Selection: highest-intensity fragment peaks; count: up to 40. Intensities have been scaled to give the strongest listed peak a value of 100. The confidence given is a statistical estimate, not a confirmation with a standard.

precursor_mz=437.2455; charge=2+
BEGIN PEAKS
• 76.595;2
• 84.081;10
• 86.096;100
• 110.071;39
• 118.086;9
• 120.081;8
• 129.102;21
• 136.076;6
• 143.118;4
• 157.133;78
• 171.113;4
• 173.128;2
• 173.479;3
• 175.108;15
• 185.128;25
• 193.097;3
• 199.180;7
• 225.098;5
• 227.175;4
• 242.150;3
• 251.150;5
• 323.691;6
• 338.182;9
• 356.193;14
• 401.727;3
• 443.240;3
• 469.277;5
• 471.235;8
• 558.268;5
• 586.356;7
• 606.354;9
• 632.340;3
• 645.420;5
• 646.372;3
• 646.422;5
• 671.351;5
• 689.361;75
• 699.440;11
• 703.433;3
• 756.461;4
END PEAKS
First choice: ALGYLHSL (low, 45%); alternatively ALGYLHSI (very low, 30%); alternatively AIGYLHSL (very low, 10%); alternatively AIGYIHSL (very low, 10%)
Mass alone cannot separate the I and L versions.
Annotation for the leading candidate: y3 at 356.19, y4 at 469.28, y5 at 632.34, y6 at 689.36, y7²⁺ at 401.73, b2 at 185.13, b3 at 242.15, y3-H2O at 338.18, y6-H2O at 671.35, a2 at 157.13, internal LG-CO at 143.12, internal LG at 171.11, internal HS at 225.10, internal LH at 251.15, internal GYLH at 471.24, imm(L/I) at 86.10, imm(H) at 110.07, imm(Y) at 136.08

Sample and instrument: Species: Homo sapiens. The sample: run type: fraction series; strain: SK-N-MC expressing HLA-A*02:01; material: cells; health: Ewing sarcoma; treatment: interferon gamma; dose: 100 IU/mL; time: 24 h; extract: HLA class I peptides (bb7.2 immunoprecipitation); fraction: 10. The workflow contained no protease digestion step. The spectra come from Orbitrap Fusion, and fragmentation was by HCD.